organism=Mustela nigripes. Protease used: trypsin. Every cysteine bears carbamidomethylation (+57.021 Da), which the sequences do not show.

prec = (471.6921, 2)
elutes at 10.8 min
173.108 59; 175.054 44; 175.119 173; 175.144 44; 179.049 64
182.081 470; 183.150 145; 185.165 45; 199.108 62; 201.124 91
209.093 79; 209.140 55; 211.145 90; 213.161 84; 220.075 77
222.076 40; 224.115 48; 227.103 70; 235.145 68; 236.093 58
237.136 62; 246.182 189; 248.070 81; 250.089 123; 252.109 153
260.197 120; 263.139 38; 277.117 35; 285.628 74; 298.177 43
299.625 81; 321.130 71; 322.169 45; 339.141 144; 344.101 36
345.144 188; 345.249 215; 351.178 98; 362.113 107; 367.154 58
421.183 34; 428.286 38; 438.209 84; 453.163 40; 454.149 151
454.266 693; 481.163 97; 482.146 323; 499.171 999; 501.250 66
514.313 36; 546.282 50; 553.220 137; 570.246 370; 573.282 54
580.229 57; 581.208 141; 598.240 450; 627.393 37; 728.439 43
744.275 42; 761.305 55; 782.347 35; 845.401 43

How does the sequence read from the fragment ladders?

The neutral mass of the precursor (m/z 471.6921, 2+) is 941.370 Da.

From a start of water plus a proton (19.018), the y ions read from the C-terminal end:
y1 182.081: +163.063 = Y
y2 345.144: +163.063 = Y
y ion 782.347: +437.203 = an open gap
Between the last y ion and the whole peptide (MH+): 160.03 = C(+57.02)

b series, N-terminal end first, starting from the mass of a proton (1.007):
b2 248.070: +247.063 = perhaps C(+57.02) + S (order unknown)
b3 362.113: +114.043 = N
b4 499.171: +137.058 = H
b5 598.240: +99.069 = V
b6 761.305: +163.065 = Y
Remaining mass between the last b ion and MH+ - H2O: 163.06 = Y

Joining the ladders at b 248.070 and y 782.347: 87.03 = S

CSNHVYY is the matched peptide, and its calculated mass is 941.370 Da.

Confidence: 0.99
Labelled peaks: 182.081 (y1 +Y); 345.144 (y2 +Y); 782.347 (y6); 248.070 (b2 +CS); 362.113 (b3 +N); 499.171 (b4 +H); 250.089 (b4++); 598.240 (b5 +V); 299.625 (b5++); 761.305 (b6 +Y); 344.101 (b3-H2O); 481.163 (b4-H2O); 482.146 (b4-NH3); 580.229 (b5-H2O); 581.208 (b5-NH3); 744.275 (b6-NH3); 220.075 (a2); 570.246 (a5); 209.140 (int. HV-CO); 224.115 (int. NH-CO); 235.145 (int. VY-CO); 237.136 (int. HV); 252.109 (int. NH); 263.139 (int. VY); 321.130 (int. SNH-H2O); 339.141 (int. SNH); 351.178 (int. NHV); 438.209 (int. SNHV)